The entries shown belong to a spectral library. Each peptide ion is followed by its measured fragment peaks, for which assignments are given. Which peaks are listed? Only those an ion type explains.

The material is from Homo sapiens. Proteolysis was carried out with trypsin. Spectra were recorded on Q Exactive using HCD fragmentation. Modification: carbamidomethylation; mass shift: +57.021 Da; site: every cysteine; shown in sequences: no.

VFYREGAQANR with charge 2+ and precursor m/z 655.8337
101.071 ... 36 = Imm-Q
112.087 ... 182 = Imm-R-NH3
120.081 ... 363 = Imm-F
136.076 ... 390 = Imm-Y
158.092 ... 75 = y1-NH3
175.119 ... 824 = y1
219.149 ... 658 = a2
247.144 ... 358 = b2
272.134 ... 155 = y2-NH3
283.144 ... 39 = internal FY-CO
311.139 ... 37 = internal FY
343.173 ... 65 = y3-NH3
360.198 ... 55 = y3
442.721 ... 44 = y8-NH3²⁺
451.232 ... 62 = y8²⁺
488.259 ... 71 = y4
524.252 ... 82 = y9-NH3²⁺
532.763 ... 77 = y9²⁺
559.294 ... 45 = y5
566.308 ... 190 = b4
597.783 ... 39 = y10-NH3²⁺
598.286 ... 53 = y10-NH3²⁺ M+1
606.300 ... 40 = y10²⁺
616.315 ... 594 = y6
646.827 ... 331 = parent-H2O²⁺
647.321 ... 999 = parent-NH3²⁺
667.351 ... 57 = a5
695.350 ... 72 = b5
727.344 ... 57 = y7-H2O
745.357 ... 714 = y7
752.369 ... 61 = b6
823.406 ... 151 = b7
884.431 ... 397 = y8-NH3
923.473 ... 50 = a8
951.465 ... 331 = b8
994.508 ... 161 = a9
1004.485 ... 50 = b9-H2O
1022.503 ... 290 = b9
1047.494 ... 733 = y9-NH3
1108.547 ... 155 = a10
1136.551 ... 607 = b10
1194.558 ... 208 = y10-NH3
Assignment confidence: secure, 99%

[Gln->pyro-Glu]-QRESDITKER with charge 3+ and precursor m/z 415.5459
101.071 ... 16 = Imm-Q
102.055 ... 30 = Imm-E
112.087 ... 24 = Imm-R-NH3
158.092 ... 18 = y1-NH3
175.119 ... 179 = y1
187.144 ... 18 = internal IT-CO
197.128 ... 15 = internal IT-H2O
208.118 ... 30 = y3-NH3²⁺
215.139 ... 18 = internal IT
216.632 ... 26 = y3²⁺
230.150 ... 23 = internal TK
240.145 ... 28 = a2
250.130 ... 13 = b2-H2O
251.114 ... 41 = b2-NH3
258.150 ... 24 = y4-H2O²⁺
267.155 ... 102 = y4²⁺
268.140 ... 349 = b2
286.151 ... 19 = y2-H2O
287.134 ... 20 = y2-NH3
304.161 ... 174 = y2
314.692 ... 40 = y5-H2O²⁺
323.697 ... 75 = y5²⁺
380.156 ... 12 = b3-NH3
397.178 ... 28 = b3
407.190 ... 33 = b7²⁺
409.541 ... 50 = parent-H2O³⁺
432.256 ... 330 = y3
456.220 ... 13 = a4
466.203 ... 24 = b4-H2O
480.244 ... 20 = y8-H2O²⁺
484.214 ... 57 = b4
515.293 ... 34 = y4-H2O
516.275 ... 38 = y4-NH3
533.303 ... 538 = y4
581.232 ... 19 = b5-H2O
599.240 ... 999 = b5
646.387 ... 32 = y5
712.324 ... 115 = b6
785.376 ... 12 = a7
795.358 ... 17 = b7-H2O
813.373 ... 24 = b7
Assignment confidence: secure, 99%

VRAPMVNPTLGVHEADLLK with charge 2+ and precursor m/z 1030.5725
110.071 ... 75 = Imm-H
129.102 ... 57 = y1-H2O
130.086 ... 18 = y1-NH3
147.113 ... 63 = y1
239.150 ... 69 = b2-NH3
242.186 ... 13 = y2-H2O
256.177 ... 61 = b2
260.197 ... 51 = y2
267.109 ... 23 = internal HE
299.218 ... 18 = a3
300.155 ... 18 = internal ADL
327.214 ... 59 = b3
373.281 ... 117 = y3
423.196 ... 13 = internal GVHE
442.212 ... 12 = internal PMVN
453.172 ... 74 = internal HEAD
488.307 ... 84 = y4
538.277 ... 14 = b5-NH3
555.306 ... 30 = b5
559.344 ... 133 = y5
568.815 ... 19 = b11²⁺
626.380 ... 27 = a6
637.345 ... 13 = b6-NH3
654.375 ... 77 = b6
686.878 ... 112 = b13²⁺
740.421 ... 13 = a7
751.399 ... 182 = b14²⁺
768.417 ... 206 = b7
786.918 ... 132 = b15²⁺
807.437 ... 19 = y7-H2O
825.445 ... 134 = y7
835.427 ... 76 = b16-H2O²⁺
844.431 ... 999 = b16²⁺
865.471 ... 16 = b8
867.465 ... 16 = y16²⁺
891.967 ... 34 = b17-H2O²⁺
900.973 ... 542 = b17²⁺
924.513 ... 21 = y8
948.512 ... 43 = b9-H2O
957.515 ... 267 = b18²⁺
966.519 ... 106 = b9
981.535 ... 97 = y9
1021.564 ... 123 = parent-H2O²⁺
1022.064 ... 205 = parent-NH3²⁺
1051.608 ... 41 = a10
1079.602 ... 123 = b10
1094.626 ... 25 = y10
1136.626 ... 54 = b11
1207.697 ... 100 = a12
1235.691 ... 213 = b12
1292.720 ... 89 = y12
1344.750 ... 16 = a13
1372.753 ... 86 = b13
1406.760 ... 37 = y13
1473.797 ... 20 = a14
1501.794 ... 81 = b14
1505.825 ... 13 = y14
1572.831 ... 36 = b15
1687.859 ... 76 = b16
1733.919 ... 27 = y16
1804.968 ... 17 = y17
1805.976 ... 20 = y17 M+1
Assignment confidence: secure, 99%

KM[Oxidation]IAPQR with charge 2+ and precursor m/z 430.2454
101.071 ... 70 = Imm-Q
101.108 ... 105 = a1
112.087 ... 135 = Imm-R-NH3
157.108 ... 62 = y1-H2O
158.092 ... 108 = y1-NH3
175.119 ... 955 = y1
212.139 ... 209 = b2-CH4SO
259.112 ... 71 = b2-NH3
276.138 ... 75 = b2
303.178 ... 43 = y2
383.203 ... 151 = y3-NH3
398.246 ... 322 = parent-CH4SO²⁺
400.230 ... 294 = y3
421.732 ... 142 = parent-NH3²⁺
460.259 ... 48 = b4
471.267 ... 442 = y4
584.351 ... 999 = y5
667.387 ... 887 = y6-CH4SO
731.386 ... 413 = y6
Assignment confidence: secure, 99%

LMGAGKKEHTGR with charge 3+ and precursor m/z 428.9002
104.053 ... 71 = Imm-M
110.071 ... 237 = Imm-H
129.066 ... 27 = internal GA
175.119 ... 97 = y1
186.124 ... 158 = internal GK
189.069 ... 25 = internal MG
217.137 ... 383 = a2
232.140 ... 22 = y2
245.132 ... 45 = b2
333.187 ... 95 = y3
347.524 ... 44 = y10³⁺
364.194 ... 34 = y6²⁺
391.205 ... 73 = y11³⁺
456.753 ... 194 = y8²⁺
470.246 ... 172 = y4
492.273 ... 95 = y9²⁺
511.775 ... 83 = y10-H2O²⁺
520.783 ... 999 = y10²⁺
577.299 ... 37 = y11-H2O²⁺
586.303 ... 458 = y11²⁺
599.289 ... 248 = y5
727.383 ... 382 = y6
912.496 ... 76 = y8
Assignment confidence: secure, 99%

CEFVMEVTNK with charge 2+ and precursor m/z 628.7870
102.055 ... 81 = Imm-E
120.081 ... 263 = Imm-F
129.102 ... 451 = y1-H2O
130.086 ... 62 = y1-NH3
133.043 ... 351 = a1
147.113 ... 123 = y1
244.129 ... 72 = y2-NH3
261.156 ... 247 = y2
262.085 ... 731 = a2
272.070 ... 94 = b2-H2O
290.080 ... 999 = b2
345.176 ... 74 = y3-NH3
360.158 ... 135 = internal VME
362.203 ... 443 = y3
409.152 ... 94 = a3
437.148 ... 636 = b3
461.271 ... 224 = y4
507.227 ... 116 = internal EFVM
536.220 ... 88 = b4
590.314 ... 199 = y5
721.354 ... 623 = y6
820.421 ... 456 = y7
967.490 ... 623 = y8
1096.526 ... 79 = y9
Assignment confidence: secure, 99%